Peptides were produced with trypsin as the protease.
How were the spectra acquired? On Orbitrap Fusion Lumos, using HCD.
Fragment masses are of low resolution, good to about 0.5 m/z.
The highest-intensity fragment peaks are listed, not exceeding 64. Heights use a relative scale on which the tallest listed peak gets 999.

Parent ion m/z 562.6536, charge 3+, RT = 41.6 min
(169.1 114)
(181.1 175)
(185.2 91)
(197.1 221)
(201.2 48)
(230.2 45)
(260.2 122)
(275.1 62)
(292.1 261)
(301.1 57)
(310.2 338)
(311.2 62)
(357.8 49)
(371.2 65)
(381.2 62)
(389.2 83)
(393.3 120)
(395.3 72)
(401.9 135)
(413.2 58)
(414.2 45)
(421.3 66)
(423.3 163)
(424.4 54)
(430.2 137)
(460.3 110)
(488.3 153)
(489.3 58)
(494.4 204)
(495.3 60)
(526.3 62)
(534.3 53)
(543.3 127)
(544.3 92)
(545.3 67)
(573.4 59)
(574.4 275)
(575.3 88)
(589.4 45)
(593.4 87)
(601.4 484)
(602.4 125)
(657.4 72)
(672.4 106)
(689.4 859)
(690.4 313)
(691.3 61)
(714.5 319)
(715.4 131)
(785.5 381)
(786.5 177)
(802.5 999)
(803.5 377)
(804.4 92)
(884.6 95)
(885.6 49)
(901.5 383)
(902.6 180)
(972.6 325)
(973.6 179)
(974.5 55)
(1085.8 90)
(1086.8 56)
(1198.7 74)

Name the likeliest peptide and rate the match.
YQPVIIAVIDNAEIK
Assignment confidence: 99%

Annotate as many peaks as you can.
* 260.2 = y2
* 275.1 = b2-17
* 292.1 = b2
* 389.2 = y3 or b3
* 401.9 = y7(2+)
* 460.3 = y4
* 488.3 = b4
* 489.3 = b4+i
* 534.3 = y10-18(2+)
* 543.3 = y10(2+)
* 573.4 = a5
* 574.4 = y5
* 575.3 = y5+i
* 601.4 = b5
* 602.4 = b5+i
* 672.4 = y6-17
* 689.4 = y6
* 690.4 = y6+i
* 714.5 = b6
* 715.4 = b6+i
* 785.5 = b7
* 786.5 = b7+i
* 802.5 = y7
* 803.5 = y7+i
* 884.6 = b8
* 885.6 = b8+i
* 901.5 = y8
* 902.6 = y8+i
* 972.6 = y9
* 973.6 = y9+i
* 1085.8 = y10
* 1086.8 = y10+i
* 1198.7 = y11

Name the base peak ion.
m/z 802.5 is identified as y7, representing the last 7 residues (IDNAEIK), charge 1+.